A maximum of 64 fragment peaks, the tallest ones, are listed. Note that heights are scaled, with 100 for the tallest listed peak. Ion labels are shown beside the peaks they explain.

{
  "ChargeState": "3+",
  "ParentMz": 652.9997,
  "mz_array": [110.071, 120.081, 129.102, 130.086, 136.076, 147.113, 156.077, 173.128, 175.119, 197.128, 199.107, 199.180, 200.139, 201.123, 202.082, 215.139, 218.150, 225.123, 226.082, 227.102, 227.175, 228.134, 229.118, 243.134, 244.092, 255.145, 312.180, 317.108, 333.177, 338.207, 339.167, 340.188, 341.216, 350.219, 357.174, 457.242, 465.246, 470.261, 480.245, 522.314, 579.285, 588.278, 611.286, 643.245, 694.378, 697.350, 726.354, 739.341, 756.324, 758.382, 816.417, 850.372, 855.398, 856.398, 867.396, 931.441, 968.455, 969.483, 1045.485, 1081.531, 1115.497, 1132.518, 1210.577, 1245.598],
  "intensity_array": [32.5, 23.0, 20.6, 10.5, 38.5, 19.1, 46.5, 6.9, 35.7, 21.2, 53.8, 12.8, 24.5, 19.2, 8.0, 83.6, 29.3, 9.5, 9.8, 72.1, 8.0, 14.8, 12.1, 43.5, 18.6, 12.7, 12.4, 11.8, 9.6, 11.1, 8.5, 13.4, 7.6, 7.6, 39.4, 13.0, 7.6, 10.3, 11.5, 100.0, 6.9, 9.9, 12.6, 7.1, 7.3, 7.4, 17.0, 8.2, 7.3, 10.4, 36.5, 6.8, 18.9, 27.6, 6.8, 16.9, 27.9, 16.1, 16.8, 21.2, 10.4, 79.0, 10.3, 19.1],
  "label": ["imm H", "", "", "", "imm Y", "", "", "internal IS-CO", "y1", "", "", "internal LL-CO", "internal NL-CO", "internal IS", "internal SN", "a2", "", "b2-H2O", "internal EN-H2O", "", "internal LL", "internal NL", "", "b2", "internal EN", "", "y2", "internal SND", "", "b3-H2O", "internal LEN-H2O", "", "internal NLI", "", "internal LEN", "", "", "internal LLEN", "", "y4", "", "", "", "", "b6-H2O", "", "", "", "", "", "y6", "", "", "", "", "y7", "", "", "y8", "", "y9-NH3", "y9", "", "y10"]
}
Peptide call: ELLENLISNDYMPLHR (high)
Modifications: none | Intensity explained: 55% | Bond coverage: 9 of 15 | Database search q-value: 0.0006

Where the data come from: Organisms in this study: Spodoptera frugiperda and Trichoplusia ni. Sample conditions: strain: Sf21; material: cells; extract: tryptic peptides, high pH reversed-phase prefractionated; method: MaxQuant Andromeda peak list, HCD FTMS. Proteolysis: trypsin. These are deconvoluted peaks, so an ion of higher charge, the precursor included, can appear at its 1+ m/z.